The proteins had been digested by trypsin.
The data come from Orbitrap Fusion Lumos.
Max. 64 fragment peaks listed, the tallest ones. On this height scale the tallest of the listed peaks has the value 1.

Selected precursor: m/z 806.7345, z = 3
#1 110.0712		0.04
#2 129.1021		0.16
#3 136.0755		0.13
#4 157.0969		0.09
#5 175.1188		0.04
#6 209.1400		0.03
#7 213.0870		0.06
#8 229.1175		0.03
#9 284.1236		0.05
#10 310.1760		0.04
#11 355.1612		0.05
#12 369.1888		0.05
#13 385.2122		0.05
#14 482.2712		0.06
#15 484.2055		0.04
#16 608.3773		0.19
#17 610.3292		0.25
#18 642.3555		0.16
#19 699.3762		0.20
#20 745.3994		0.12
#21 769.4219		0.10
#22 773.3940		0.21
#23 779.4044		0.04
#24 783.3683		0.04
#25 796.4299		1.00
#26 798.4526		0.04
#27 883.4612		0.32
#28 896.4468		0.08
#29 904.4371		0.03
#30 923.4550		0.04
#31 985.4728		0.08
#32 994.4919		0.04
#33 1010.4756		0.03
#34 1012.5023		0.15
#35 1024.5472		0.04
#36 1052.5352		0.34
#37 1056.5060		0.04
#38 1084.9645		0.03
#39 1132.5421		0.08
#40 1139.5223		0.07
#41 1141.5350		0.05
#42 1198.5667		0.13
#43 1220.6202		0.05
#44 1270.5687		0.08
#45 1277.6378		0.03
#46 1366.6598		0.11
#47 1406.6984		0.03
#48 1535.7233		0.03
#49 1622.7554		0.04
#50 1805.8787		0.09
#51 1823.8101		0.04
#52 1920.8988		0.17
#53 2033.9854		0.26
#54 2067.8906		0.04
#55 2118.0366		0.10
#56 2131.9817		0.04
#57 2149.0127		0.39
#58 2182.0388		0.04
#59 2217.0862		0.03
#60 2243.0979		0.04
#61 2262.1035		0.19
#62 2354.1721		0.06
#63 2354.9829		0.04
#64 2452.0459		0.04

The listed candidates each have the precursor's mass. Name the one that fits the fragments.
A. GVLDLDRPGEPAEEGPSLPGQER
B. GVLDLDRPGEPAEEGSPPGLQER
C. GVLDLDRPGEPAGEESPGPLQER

Choice C, GVLDLDRPGEPAGEESPGPLQER. b and y ions that find a matching peak: 16 for A, 18 for B and 23 for C.

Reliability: firm, 99%
Explained peaks: a2 (129.1021) | b2 (157.0969) | y1 (175.1188) | int. LD (229.1175) | int. PGE (284.1236) | int. GEPA (355.1612) | int. DRP (369.1888) | b4 (385.2122) | int. LDRP (482.2712) | int. PAGEE (484.2055) | y5 (642.3555) | y6 (699.3762) | b7 (769.4219) | y7-NH3 (779.4044) | y7 (796.4299) | y8 (883.4612) | b20-NH3++ (985.4728) | y9-H2O (994.4919) | y9 (1012.5023) | a10 (1024.5472) | b10 (1052.5352) | y10 (1141.5350) | y11 (1198.5667) | b12 (1220.6202) | b13 (1277.6378) | y13 (1366.6598) | b14 (1406.6984) | b15 (1535.7233) | b16 (1622.7554) | y17 (1805.8787) | y18 (1920.8988) | y19 (2033.9854) | y20-NH3 (2131.9817) | y20 (2149.0127) | y21 (2262.1035)